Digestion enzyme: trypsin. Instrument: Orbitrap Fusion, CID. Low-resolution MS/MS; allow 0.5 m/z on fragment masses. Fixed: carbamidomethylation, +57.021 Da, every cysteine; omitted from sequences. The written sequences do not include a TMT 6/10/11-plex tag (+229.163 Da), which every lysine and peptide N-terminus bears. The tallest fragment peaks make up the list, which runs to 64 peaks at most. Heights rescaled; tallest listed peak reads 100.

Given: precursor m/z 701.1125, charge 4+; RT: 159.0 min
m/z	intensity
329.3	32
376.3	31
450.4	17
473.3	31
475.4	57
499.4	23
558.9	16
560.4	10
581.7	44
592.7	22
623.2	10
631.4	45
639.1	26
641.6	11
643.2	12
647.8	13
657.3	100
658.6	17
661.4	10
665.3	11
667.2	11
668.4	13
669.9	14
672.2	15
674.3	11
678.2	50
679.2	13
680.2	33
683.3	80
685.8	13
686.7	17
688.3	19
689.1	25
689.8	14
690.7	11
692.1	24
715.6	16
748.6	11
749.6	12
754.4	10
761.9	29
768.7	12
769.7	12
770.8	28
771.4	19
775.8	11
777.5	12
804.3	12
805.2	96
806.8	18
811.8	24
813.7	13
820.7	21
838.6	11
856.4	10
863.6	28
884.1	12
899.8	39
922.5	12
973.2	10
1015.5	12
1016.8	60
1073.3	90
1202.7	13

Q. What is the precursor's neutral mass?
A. It is 2800.421 Da, since (m/z − 1.00728) × 4 gives that value.

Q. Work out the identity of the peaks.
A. 376.3 y1 +K; 473.3 y2 +P; 560.4 y3 +S; 657.3 y4 +P; 329.3 y4^2; 820.7 y12^2; 922.5 y14^2 +GF; 973.2 y15^2 +T; 1015.5 b7; 689.1 b10^2 +FVD; 884.1 b13^2 +MCV; 1016.8 b15^2 +QH; 1073.3 b16^2 +I; 770.8 y11^2 or y5

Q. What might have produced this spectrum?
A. FFGEFTGFVDMCVQHIPSPK
Match probability: 99%
Alternative assignments: none in contention

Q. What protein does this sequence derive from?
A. 116 kDa U5 small nuclear ribonucleoprotein component (EFTUD2, Q15029), residues 423 to 442.

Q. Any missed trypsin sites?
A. The peptide contains none.

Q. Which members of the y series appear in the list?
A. y1, y2, y3, y4, y12, y14 and y15.

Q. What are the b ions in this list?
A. b7, b10, b13, b15 and b16.